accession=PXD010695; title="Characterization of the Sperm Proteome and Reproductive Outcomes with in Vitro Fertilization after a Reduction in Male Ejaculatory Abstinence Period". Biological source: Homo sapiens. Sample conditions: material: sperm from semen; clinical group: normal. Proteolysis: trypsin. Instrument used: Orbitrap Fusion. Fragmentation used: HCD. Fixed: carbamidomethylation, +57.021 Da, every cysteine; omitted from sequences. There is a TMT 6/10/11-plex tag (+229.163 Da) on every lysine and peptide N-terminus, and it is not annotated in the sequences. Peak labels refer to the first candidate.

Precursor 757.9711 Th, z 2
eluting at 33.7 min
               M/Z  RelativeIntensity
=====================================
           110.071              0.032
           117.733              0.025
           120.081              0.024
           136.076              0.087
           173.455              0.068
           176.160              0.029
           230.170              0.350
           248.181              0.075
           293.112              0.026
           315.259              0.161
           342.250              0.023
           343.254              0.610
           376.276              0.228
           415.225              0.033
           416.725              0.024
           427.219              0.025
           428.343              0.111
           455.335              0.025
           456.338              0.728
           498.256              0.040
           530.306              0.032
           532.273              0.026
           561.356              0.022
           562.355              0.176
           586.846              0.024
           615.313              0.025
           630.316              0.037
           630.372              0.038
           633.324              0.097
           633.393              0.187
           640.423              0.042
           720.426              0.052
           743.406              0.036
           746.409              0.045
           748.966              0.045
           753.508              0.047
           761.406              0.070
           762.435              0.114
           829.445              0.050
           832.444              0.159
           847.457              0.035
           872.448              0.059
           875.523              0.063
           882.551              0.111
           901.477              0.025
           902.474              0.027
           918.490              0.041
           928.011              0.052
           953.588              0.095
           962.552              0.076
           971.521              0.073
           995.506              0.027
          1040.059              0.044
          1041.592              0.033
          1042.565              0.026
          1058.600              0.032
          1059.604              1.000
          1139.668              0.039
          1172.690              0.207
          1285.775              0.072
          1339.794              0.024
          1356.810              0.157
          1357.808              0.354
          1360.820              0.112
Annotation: 230.170 = cleaved tag | 315.259 = a1 | 343.254 = b1 | 376.276 = y1 | 427.219 = PSLE internal | 428.343 = a2 | 456.338 = b2 | 498.256 = PSLEA internal | 530.306 = y7++ | 562.355 = y2 | 586.846 = y8++ | 633.393 = y3 | 640.423 = b4 | 748.966 = precursor-H2O++ | 753.508 = b5 | 762.435 = y4 | 875.523 = y5 | 882.551 = b6 | 953.588 = b7 | 962.552 = y6 | 1041.592 = y7-H2O | 1059.604 = y7 | 1139.668 = b8 | 1172.690 = y8
Plausible peptides: {"LLPSLEAWK": "firm"}
Modifications: only the fixed ones
Theoretical neutral mass: 1513.9274 Da
Intensity explained: 67%
From protein: D-3-phosphoglycerate dehydrogenase (PHGDH, O43175)
Stretches of unproven order: none